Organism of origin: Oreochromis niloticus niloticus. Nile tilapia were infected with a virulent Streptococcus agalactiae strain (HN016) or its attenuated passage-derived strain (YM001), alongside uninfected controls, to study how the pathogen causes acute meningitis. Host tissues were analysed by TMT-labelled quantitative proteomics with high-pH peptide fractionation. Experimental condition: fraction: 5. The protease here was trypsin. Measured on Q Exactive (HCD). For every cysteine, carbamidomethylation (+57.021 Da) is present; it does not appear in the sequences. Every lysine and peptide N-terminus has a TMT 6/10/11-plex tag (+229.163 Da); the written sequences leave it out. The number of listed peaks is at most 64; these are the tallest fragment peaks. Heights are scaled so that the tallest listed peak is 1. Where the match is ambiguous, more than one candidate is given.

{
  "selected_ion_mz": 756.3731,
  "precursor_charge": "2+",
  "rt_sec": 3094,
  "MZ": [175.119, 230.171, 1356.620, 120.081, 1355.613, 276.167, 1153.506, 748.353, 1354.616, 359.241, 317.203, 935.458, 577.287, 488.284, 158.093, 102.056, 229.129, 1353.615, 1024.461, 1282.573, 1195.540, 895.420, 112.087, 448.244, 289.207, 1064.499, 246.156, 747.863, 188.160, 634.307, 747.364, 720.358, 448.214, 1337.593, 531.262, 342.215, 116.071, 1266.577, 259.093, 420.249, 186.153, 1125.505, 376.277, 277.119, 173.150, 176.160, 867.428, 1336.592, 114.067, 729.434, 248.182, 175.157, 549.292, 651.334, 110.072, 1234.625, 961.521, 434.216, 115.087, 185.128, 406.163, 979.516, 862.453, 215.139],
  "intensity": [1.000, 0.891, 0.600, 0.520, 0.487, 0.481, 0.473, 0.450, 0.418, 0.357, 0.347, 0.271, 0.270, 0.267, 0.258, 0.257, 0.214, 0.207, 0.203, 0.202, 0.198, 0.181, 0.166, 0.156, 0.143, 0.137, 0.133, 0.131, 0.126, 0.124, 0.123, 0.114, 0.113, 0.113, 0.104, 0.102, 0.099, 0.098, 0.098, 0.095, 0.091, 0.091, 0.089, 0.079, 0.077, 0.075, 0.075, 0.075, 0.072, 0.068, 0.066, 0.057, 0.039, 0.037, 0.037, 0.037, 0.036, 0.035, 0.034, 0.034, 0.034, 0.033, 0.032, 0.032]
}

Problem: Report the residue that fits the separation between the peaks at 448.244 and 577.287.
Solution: Observed 129.043, residue mass 129.043, matched to glutamate (E).

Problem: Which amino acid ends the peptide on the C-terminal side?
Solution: That is arginine (R).

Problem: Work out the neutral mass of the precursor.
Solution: Multiplying (m/z − 1.00728) by 2 gives a neutral mass of 1510.732 Da.

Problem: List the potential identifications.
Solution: SMEGNFEEIAR
Confidence: 99%

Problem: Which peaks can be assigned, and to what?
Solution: [(102.056, "Imm-E"), (112.087, "Imm-R-NH3"), (120.081, "Imm-F"), (158.093, "y1-NH3+"), (175.119, "y1+"), (185.128, "int. IA"), (229.129, "y2-NH3+"), (230.171, "intact tag"), (246.156, "y2+"), (259.093, "int. EE"), (277.119, "int. FE"), (289.207, "a1+"), (317.203, "b1+"), (342.215, "y3-NH3+"), (359.241, "y3+"), (406.163, "int. FEE"), (420.249, "a2+"), (448.244, "b2+"), (488.284, "y4+"), (549.292, "a3+"), (577.287, "b3+"), (634.307, "b4+"), (720.358, "a5+"), (747.364, "precursor-H2O++"), (747.863, "precursor-NH3++"), (748.353, "b5+"), (867.428, "a6+"), (895.420, "b6+"), (935.458, "y8+"), (1024.461, "b7+"), (1064.499, "y9+"), (1125.505, "a8+"), (1153.506, "b8+"), (1195.540, "y10+")]

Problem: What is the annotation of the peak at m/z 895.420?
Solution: m/z 895.420 = b6+; the first 6 residues (SMEGNF), charge 1+.

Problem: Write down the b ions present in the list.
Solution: b1, b2, b3, b4, b5, b6, b7 and b8.

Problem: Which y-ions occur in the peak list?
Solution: y1, y2, y3, y4, y8, y9 and y10.

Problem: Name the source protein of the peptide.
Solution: DNA damage-binding protein 1 (DDB1, A0A669EFJ3), residues 937 to 947.